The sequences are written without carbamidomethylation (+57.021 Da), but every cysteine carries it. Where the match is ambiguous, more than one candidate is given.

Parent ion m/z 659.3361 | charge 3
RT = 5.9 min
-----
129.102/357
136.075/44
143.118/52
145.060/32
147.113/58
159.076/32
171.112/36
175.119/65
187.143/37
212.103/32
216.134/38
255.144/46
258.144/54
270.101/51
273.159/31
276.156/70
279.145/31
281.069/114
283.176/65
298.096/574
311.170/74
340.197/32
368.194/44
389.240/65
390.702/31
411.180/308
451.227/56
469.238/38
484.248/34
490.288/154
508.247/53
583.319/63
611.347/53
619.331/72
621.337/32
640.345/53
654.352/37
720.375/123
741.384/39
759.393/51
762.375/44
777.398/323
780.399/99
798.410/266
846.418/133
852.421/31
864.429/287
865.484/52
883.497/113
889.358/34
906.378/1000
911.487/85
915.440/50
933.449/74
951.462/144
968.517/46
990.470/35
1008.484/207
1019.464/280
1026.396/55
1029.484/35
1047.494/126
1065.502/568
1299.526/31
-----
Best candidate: GSKPGGVGTGLGGSSGTETLEK, 99%
Modified residues: none; Chemical formula: C81H138N24O33; Precursor mass error: +0.3 ppm; Bond coverage: 18 of 21; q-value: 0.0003
Peaks accounted for: y11 (1065.502), y1-H2O (129.102), y7 (777.398), y8 (864.429), b10 (798.410), y10 (1008.484), y4 (490.288), y9 (951.462), y8-H2O (846.418), y11-H2O (1047.494), y6 (720.375), a11 (883.497), b10-H2O (780.399), b11 (911.487), y9-H2O (933.449), internal PGGV (311.170), y5 (619.331), y2 (276.156), internal KPG (283.176), y3 (389.240), b7 (583.319), y1 (147.113), y2-H2O (258.144), b8 (640.345), internal GL-CO (143.118), y7-H2O (759.393), b21++ (915.440), b3-H2O (255.144), b12 (968.517), internal PGGVG (368.194), b9 (741.384), internal SK (216.134), internal PGGVGT (469.238), internal GL (171.112), y10-H2O (990.470), b6 (484.248), internal PGG (212.103), internal KPGG (340.197), b2 (145.060), internal GT (159.076), b3 (273.159), y19++ (852.421), b10-H2O++ (390.702)

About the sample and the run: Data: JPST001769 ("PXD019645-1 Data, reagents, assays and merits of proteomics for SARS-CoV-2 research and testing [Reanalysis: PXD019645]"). Protease for the digest: trypsin. Instrument: Orbitrap Fusion Lumos.